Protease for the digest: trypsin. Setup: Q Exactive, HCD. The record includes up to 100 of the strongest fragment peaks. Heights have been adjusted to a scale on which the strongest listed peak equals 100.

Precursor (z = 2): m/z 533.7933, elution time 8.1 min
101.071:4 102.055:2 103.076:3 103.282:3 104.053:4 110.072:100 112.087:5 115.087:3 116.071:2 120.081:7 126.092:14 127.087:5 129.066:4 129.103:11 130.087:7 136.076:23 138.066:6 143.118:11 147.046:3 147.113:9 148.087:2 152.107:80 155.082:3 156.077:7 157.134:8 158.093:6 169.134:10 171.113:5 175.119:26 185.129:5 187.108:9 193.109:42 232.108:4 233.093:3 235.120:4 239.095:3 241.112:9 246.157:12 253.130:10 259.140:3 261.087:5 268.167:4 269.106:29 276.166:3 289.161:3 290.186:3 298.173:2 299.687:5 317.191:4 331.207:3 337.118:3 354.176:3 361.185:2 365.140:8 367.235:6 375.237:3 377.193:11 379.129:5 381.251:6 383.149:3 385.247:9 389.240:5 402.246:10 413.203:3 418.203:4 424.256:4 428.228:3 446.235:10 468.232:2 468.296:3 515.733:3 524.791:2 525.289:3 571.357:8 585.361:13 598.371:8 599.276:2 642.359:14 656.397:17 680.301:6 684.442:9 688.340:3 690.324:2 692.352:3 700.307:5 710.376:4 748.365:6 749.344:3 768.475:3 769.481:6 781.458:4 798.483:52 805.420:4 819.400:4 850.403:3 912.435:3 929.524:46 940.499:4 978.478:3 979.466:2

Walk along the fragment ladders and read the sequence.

For the precursor at m/z 533.7933 in charge state 2+, the neutral mass is 1065.572 Da.

y ions: C-terminus first, starting mass water plus a proton (19.018):
y1 175.119: +156.101 = R
y2 276.166: +101.047 = T
y3 375.237: +99.071 = V
y? 571.357: +196.120 = a mass that would fit P + V
y? 684.442: +113.085 = L/I
y? 798.483: +114.041 = N
y? 929.524: +131.041 = M
Last y -> MH+ (whole peptide): 137.06 = H

In the b series, reading runs from the N-terminus and begins at a proton (1.007):
b2 269.106: +268.099 = a mass that would fit H + M
b3 383.149: +114.043 = N
b? 692.352: +309.203 = an unassigned stretch
Delta mass, final b ion to full peptide (MH+ minus water): 356.22 = an unassigned stretch

Sequence with mass gaps: HMNL[196.120]VTR. Each L may be isoleucine.

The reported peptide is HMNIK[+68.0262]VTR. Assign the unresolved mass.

The gap of 196.120 is K[+68.0262], calculated 196.121.
Its calculated mass is 1065.575 Da, and the precursor gives 1065.572.

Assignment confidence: very strong, 99%
Fragment assignments: 175.12 -> y1; 276.17 -> y2; 375.24 -> y3; 571.36 -> y4; 684.44 -> y5; 798.48 -> y6; 929.52 -> y7; 269.11 -> b2; 383.15 -> b3; 692.35 -> b5; 158.09 -> y1-NH3; 259.14 -> y2-NH3; 781.46 -> y6-NH3; 365.14 -> b3-H2O; 241.11 -> a2; 524.79 -> precursor-H2O++; 525.29 -> precursor-NH3++; 424.26 -> int. NIK[+68.0262]; 104.05 -> M immonium; 110.07 -> H immonium; 112.09 -> R-NH3 immonium